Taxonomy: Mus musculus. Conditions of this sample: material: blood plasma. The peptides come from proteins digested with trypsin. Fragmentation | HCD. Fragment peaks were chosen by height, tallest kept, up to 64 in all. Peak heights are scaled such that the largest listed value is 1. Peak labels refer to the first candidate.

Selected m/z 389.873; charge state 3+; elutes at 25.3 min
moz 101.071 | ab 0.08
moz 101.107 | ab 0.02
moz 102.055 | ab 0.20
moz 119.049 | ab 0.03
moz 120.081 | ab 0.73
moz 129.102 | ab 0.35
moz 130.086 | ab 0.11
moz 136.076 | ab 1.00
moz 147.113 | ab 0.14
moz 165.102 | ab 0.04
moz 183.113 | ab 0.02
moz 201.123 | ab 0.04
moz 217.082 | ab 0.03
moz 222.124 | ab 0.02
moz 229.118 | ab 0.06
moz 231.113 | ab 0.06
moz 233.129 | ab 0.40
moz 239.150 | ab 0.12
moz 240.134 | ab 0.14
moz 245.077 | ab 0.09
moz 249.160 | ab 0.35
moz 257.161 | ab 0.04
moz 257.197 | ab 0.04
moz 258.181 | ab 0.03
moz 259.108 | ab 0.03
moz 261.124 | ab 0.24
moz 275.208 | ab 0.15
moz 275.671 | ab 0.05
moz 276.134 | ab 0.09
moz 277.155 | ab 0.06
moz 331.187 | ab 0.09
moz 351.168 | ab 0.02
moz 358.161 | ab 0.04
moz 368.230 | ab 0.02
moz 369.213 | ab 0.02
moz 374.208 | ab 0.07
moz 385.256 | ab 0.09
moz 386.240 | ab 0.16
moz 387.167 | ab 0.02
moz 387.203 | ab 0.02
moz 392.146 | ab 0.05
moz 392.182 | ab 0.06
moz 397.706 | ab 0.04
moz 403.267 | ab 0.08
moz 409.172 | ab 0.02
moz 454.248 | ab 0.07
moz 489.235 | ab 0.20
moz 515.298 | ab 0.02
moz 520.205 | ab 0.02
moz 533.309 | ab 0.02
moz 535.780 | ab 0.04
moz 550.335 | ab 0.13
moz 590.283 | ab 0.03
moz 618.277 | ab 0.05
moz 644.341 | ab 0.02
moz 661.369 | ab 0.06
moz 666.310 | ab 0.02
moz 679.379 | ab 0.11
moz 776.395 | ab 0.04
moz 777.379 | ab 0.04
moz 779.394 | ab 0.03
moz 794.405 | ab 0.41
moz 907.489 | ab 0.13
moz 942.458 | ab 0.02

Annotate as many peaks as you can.
147.113 y1 +K, 275.208 y2 +K, 403.267 y3 +Q, 550.335 y4 +F, 275.671 y4++, 679.379 y5 +E, 794.405 y6 +D, 397.706 y6++, 907.489 y7 +L, 454.248 y7++, 535.780 y8++ +Y, 261.124 b2 +PY, 374.208 b3 +L, 489.235 b4 +D, 618.277 b5 +E, 129.102 y1-H2O, 130.086 y1-NH3, 257.197 y2-H2O, 258.181 y2-NH3, 385.256 y3-H2O, 386.240 y3-NH3, 533.309 y4-NH3, 661.369 y5-H2O, 331.187 y5-H2O++, 776.395 y6-H2O, 777.379 y6-NH3, 233.129 a2, 590.283 a5, 201.123 internal LD-CO, 217.082 internal DE-CO, 229.118 internal LD, 245.077 internal DE, 249.160 internal YL-CO, 257.161 internal QK, 276.134 internal FQ, 277.155 internal YL, 358.161 internal LDE, 392.146 internal DEF, 392.182 internal YLD, 520.205 internal DEFQ, 101.071 imm. Q, 101.107 imm. K, 102.055 imm. E, 120.081 imm. F, 136.076 imm. Y

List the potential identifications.
PYLDEFQKK
ID confidence: 99%

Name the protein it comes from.
Apolipoprotein A-I (Apoa1, Q00623), residues 122 to 130 (not unique: other genes encoding it, 1).

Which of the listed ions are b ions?
b2, b3, b4 and b5.